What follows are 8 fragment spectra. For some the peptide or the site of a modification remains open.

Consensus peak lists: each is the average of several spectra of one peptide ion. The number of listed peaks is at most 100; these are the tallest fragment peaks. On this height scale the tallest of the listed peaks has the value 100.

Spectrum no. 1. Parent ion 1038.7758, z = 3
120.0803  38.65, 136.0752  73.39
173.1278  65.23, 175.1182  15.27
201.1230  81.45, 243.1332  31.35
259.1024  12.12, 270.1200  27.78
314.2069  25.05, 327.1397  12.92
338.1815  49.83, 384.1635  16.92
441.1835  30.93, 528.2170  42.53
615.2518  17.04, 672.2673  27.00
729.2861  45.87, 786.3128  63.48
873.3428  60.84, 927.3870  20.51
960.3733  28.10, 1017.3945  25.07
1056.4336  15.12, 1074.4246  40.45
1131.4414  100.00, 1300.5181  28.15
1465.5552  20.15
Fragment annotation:
m/z 270.12: y3 +HGG
m/z 327.14: y4 +G
m/z 384.16: y5 +G
m/z 441.18: y6 +G
m/z 528.22: y7 +S
m/z 615.25: y8 +S
m/z 672.27: y9 +G
m/z 729.29: y10 +G
m/z 786.31: y11 +G
m/z 873.34: y12 +S
m/z 960.37: y13 +S
m/z 1017.39: y14 +G
m/z 1074.42: y15 +G
m/z 1131.44: y16 +G
m/z 1465.56: y20
m/z 201.12: b2 +SL
m/z 314.21: b3 +L
m/z 173.13: a2
m/z 243.13: LE internal
m/z 259.10: SGGG internal
m/z 120.08: F immonium
m/z 136.08: Y immonium
Proposed peptide: SLLEGEGSSGGGGRGGGSFGGGYGGGSSGGGSSGGGHGG
Match confidence: fairly confident, 90%
Modifications: none

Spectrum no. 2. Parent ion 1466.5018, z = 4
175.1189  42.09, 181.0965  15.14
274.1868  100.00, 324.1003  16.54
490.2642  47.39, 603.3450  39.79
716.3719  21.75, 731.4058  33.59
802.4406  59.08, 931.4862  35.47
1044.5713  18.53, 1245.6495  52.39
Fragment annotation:
m/z 175.12: y1 +R
m/z 274.19: y2 +V
m/z 490.26: y4 +TD
m/z 603.35: y5 +I
m/z 731.41: y6 +Q
m/z 802.44: y7 +A
m/z 931.49: y8 +E
m/z 1044.57: y9 +L
m/z 1245.65: y11 +SN
m/z 324.10: YC[Carbamidomethyl] internal
Proposed peptide: QELEIELQSQLSKKAALEKSLEDTKNRYC[Carbamidomethyl]GQLQM[Oxidation]IQEQISNLEAQITDVR
Match confidence: tentative, 60%

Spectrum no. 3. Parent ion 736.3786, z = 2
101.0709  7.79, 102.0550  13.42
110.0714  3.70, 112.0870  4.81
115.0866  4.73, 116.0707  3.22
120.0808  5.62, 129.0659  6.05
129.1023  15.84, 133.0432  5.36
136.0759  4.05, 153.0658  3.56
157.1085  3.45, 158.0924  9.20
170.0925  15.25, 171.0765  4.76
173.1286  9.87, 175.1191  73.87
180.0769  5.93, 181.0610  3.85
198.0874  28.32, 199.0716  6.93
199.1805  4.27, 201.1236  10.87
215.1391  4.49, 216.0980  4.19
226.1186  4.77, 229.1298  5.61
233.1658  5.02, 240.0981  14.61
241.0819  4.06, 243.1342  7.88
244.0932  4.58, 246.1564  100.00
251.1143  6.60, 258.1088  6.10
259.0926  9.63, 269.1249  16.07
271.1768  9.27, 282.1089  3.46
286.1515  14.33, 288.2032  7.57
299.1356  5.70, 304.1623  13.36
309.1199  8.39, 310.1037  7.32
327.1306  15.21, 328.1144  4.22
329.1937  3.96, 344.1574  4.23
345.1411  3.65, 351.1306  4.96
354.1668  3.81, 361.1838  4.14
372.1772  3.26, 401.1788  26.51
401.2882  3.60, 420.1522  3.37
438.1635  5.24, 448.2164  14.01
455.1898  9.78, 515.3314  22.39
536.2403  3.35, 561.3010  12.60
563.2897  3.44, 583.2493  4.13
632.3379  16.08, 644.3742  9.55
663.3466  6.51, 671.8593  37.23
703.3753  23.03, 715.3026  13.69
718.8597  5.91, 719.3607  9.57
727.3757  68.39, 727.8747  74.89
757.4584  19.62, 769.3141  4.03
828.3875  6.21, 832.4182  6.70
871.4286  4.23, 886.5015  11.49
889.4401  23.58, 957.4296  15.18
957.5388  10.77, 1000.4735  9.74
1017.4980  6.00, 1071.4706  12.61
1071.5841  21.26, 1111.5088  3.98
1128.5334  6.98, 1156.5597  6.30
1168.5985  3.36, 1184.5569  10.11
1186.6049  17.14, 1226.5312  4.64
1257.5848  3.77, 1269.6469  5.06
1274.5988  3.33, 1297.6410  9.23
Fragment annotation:
m/z 175.12: y1 +R
m/z 288.20: y2 +I
m/z 401.29: y3 +L
m/z 515.33: y4 +N
m/z 644.37: y5 +E
m/z 757.46: y6 +L
m/z 886.50: y7 +E
m/z 957.54: y8 +A
m/z 1071.58: y9 +N
m/z 1186.60: y10 +D
m/z 671.86: y11(2+) +R
m/z 286.15: b2 +ER
m/z 401.18: b3 +D
m/z 715.30: b6 +NAE
m/z 828.39: b7 +L
m/z 957.43: b8 +E
m/z 1071.47: b9 +N
m/z 536.24: b9(2+)
m/z 1184.56: b10 +L
m/z 1297.64: b11 +I
m/z 157.11: y1-H2O
m/z 158.09: y1-NH3
m/z 271.18: y2-NH3
m/z 1168.60: y10-H2O
m/z 663.35: y11-NH3(2+)
m/z 269.12: b2-NH3
m/z 102.06: a1
m/z 1156.56: a10
m/z 1269.65: a11
m/z 727.38: precursor-H2O(2+)
m/z 215.14: EL-CO internal
m/z 216.10: EN-CO internal
m/z 243.13: EL internal
m/z 244.09: EN internal
m/z 354.17: ELE-H2O internal
m/z 372.18: ELE internal
m/z 112.09: R-NH3 immonium
m/z 727.87: precursor-H2O(2+) M+1
Proposed peptide: ERDNAELENLIR
Match confidence: confident, 99%
Modifications: none

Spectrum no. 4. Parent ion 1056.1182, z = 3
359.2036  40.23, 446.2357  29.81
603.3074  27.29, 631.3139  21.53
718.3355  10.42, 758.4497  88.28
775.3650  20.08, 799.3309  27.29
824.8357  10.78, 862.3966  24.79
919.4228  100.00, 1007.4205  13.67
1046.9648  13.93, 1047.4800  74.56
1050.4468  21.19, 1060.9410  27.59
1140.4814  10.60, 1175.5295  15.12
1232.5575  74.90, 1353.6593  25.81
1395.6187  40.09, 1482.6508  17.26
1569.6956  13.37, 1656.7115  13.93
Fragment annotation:
m/z 359.20: y3 +PSR
m/z 446.24: y4 +S
m/z 631.31: y6 +GQ
m/z 718.34: y7 +S
m/z 775.37: y8 +G
m/z 862.40: y9 +S
m/z 919.42: y10 +G
m/z 1047.48: y11 +Q
m/z 1175.53: y12 +Q
m/z 1232.56: y13 +G
m/z 1395.62: y14 +Y
m/z 1482.65: y15 +S
m/z 1569.70: y16 +S
m/z 1656.71: y17 +S
m/z 1007.42: b10
m/z 799.33: b17(2+)
m/z 1140.48: y24-NH3(2+)
m/z 1050.45: precursor-NH3(3+)
Proposed peptide: TGQSSSHGQHGSGSSQSSSYGQQGSGSGQSPSR
Match confidence: fairly confident, 90%
Modifications: none

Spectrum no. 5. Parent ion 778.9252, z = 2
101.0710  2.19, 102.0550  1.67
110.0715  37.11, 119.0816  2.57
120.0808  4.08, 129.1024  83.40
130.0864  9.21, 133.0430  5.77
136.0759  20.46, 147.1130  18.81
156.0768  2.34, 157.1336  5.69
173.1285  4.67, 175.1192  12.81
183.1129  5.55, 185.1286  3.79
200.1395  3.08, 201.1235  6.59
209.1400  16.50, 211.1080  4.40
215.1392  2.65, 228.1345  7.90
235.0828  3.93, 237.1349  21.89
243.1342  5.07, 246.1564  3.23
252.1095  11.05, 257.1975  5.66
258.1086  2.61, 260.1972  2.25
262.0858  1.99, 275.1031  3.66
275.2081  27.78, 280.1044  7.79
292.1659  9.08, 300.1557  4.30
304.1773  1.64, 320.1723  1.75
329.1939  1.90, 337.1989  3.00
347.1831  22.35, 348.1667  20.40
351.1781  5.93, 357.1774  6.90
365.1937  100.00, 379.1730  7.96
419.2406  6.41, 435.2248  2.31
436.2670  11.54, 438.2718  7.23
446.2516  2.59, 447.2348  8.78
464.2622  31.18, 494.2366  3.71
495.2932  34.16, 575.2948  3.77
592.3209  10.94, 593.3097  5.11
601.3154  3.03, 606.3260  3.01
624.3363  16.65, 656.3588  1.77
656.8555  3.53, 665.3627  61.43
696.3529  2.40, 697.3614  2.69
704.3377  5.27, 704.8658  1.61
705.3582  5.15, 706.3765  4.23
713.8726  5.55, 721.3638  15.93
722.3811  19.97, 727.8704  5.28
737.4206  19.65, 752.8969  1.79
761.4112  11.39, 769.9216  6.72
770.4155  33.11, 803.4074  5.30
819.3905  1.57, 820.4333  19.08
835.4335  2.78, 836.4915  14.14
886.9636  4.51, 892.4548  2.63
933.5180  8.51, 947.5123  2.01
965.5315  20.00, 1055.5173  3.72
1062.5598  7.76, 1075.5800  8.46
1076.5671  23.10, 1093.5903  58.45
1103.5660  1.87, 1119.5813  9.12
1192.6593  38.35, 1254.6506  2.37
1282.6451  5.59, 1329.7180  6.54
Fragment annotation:
m/z 147.11: y1 +K
m/z 275.21: y2 +K
m/z 438.27: y3 +Y
m/z 495.29: y4 +G
m/z 624.34: y5 +E
m/z 737.42: y6 +L
m/z 836.49: y7 +V
m/z 965.53: y8 +E
m/z 1093.59: y9 +Q
m/z 1192.66: y10 +V
m/z 1329.72: y11 +H
m/z 665.36: y11(2+)
m/z 722.38: y12(2+) +N
m/z 228.13: b2 +LN
m/z 365.19: b3 +H
m/z 464.26: b4 +V
m/z 592.32: b5 +Q
m/z 721.36: b6 +E
m/z 820.43: b7 +V
m/z 933.52: b8 +L
m/z 1062.56: b9 +E
m/z 1119.58: b10 +G
m/z 1282.65: b11 +Y
m/z 129.10: y1-H2O
m/z 130.09: y1-NH3
m/z 257.20: y2-H2O
m/z 606.33: y5-H2O
m/z 947.51: y8-H2O
m/z 1075.58: y9-H2O
m/z 1076.57: y9-NH3
m/z 656.36: y11-H2O(2+)
m/z 656.86: y11-NH3(2+)
m/z 713.87: y12-NH3(2+)
m/z 211.11: b2-NH3
m/z 347.18: b3-H2O
m/z 348.17: b3-NH3
m/z 446.25: b4-H2O
m/z 447.23: b4-NH3
m/z 575.29: b5-NH3
m/z 704.34: b6-NH3
m/z 803.41: b7-NH3
m/z 697.36: b12-NH3(2+)
m/z 200.14: a2
m/z 337.20: a3
m/z 436.27: a4
m/z 1254.65: a11
m/z 769.92: precursor-H2O(2+)
m/z 770.42: precursor-NH3(2+)
m/z 209.14: HV-CO internal
m/z 215.14: LE-CO internal
m/z 237.13: HV internal
m/z 243.13: LE internal
m/z 252.11: NH internal
m/z 258.11: QE internal
m/z 292.17: YK internal
m/z 300.16: LEG internal
m/z 351.18: NHV internal
m/z 357.18: VQE internal
m/z 494.24: HVQE internal
m/z 101.07: Q immonium
m/z 102.06: E immonium
m/z 110.07: H immonium
m/z 136.08: Y immonium
Proposed peptide: LNHVQEVLEGYKK
Match confidence: confident, 99%
Modifications: none

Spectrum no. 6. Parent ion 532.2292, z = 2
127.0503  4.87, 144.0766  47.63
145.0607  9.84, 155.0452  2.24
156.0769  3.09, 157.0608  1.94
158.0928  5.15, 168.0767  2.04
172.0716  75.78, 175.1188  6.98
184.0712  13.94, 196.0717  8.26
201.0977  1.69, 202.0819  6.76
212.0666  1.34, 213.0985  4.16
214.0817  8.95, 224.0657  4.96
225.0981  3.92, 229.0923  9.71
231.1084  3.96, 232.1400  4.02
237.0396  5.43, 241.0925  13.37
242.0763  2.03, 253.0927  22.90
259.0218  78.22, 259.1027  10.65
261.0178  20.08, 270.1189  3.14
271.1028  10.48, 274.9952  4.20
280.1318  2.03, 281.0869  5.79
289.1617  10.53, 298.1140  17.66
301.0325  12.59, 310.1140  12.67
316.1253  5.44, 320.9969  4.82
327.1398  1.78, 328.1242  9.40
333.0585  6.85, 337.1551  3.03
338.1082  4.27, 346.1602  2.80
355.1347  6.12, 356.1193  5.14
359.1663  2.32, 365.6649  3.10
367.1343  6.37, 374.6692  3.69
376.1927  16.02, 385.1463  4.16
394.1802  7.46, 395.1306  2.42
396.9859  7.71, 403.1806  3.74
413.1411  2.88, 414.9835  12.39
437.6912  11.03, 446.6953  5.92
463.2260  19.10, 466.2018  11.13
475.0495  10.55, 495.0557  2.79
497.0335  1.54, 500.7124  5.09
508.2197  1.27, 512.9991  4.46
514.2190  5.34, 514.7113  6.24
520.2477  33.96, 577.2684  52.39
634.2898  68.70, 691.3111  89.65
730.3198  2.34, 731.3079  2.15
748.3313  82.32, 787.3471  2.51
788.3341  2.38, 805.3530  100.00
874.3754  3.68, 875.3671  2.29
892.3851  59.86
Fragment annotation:
m/z 175.12: y1 +R
m/z 232.14: y2 +G
m/z 463.23: y5 +GSS
m/z 520.25: y6 +G
m/z 577.27: y7 +G
m/z 634.29: y8 +G
m/z 691.31: y9 +G
m/z 346.16: y9(2+)
m/z 748.33: y10 +G
m/z 374.67: y10(2+)
m/z 805.35: y11 +G
m/z 403.18: y11(2+)
m/z 892.39: y12 +S
m/z 446.70: y12(2+)
m/z 172.07: b3 +GGG
m/z 259.10: b4 +S
m/z 316.13: b5 +G
m/z 158.09: y1-NH3
m/z 280.13: y7-H2O(2+)
m/z 337.16: y9-H2O(2+)
m/z 730.32: y10-H2O
m/z 731.31: y10-NH3
m/z 365.66: y10-H2O(2+)
m/z 787.35: y11-H2O
m/z 788.33: y11-NH3
m/z 874.38: y12-H2O
m/z 875.37: y12-NH3
m/z 437.69: y12-H2O(2+)
m/z 466.20: y13-H2O(2+)
m/z 241.09: b4-H2O
m/z 298.11: b5-H2O
m/z 355.13: b6-H2O
m/z 144.08: a3
m/z 231.11: a4
m/z 127.05: GS-H2O internal
m/z 145.06: GS internal
m/z 184.07: GGS-H2O internal
m/z 202.08: GGS internal
m/z 229.09: GGGG internal
Proposed peptide: GGGSGGGGGGGSSGR
Match confidence: confident, 98%
Modifications: none

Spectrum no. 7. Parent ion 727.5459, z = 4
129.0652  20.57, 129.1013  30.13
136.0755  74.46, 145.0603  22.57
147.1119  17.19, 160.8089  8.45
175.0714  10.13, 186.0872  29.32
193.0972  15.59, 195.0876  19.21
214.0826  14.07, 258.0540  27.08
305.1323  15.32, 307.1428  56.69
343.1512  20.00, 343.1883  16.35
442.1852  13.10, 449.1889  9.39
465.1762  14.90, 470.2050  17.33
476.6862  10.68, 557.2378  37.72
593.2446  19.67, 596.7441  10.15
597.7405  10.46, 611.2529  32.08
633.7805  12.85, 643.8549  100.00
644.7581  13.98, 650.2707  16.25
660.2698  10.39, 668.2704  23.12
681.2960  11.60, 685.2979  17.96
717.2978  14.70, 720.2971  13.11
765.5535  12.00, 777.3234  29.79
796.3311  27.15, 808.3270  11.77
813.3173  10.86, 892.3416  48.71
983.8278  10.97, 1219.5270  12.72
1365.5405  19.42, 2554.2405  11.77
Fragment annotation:
m/z 147.11: y1 +K
m/z 307.14: y2 +C[Carbamidomethyl]
m/z 470.21: y3 +Y
m/z 557.24: y4 +S
m/z 720.30: y5 +Y
m/z 777.32: y6 +G
m/z 892.34: y7 +D
m/z 1365.54: y13
m/z 186.09: b2 +GQ
m/z 611.25: b7
m/z 668.27: b8 +G
m/z 796.33: b9 +Q
m/z 442.19: b10(2+) +S
m/z 813.32: b26(3+)
m/z 129.10: y1-H2O
m/z 305.13: b3-H2O
m/z 449.19: b5-H2O
m/z 593.24: b7-H2O
m/z 650.27: b8-H2O
m/z 145.06: GS internal
m/z 175.07: SS internal
m/z 195.09: HG internal
m/z 136.08: Y immonium
Proposed peptide: GQHGSGSGQSSGYSQHGSGSGQDGYSYC[Carbamidomethyl]K
Match confidence: fairly confident, 90%
Modifications: carbamidomethylation on C28

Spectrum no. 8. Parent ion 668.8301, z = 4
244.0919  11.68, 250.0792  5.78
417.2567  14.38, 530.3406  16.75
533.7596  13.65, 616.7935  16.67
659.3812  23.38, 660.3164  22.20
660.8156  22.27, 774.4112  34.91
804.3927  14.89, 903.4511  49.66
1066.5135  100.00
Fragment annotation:
m/z 417.26: y3 +NKR
m/z 530.34: y4 +I
m/z 659.38: y5 +E
m/z 774.41: y6 +D
m/z 903.45: y7 +E
m/z 1066.51: y8 +Y
m/z 533.76: y8(2+)
m/z 244.09: QD internal
Proposed peptide: NNMQDLVEDYKKKYEDEINKR
Match confidence: fairly confident, 90%
Modifications: none

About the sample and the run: The sample was taken from Homo sapiens. Fragment ions were generated by HCD.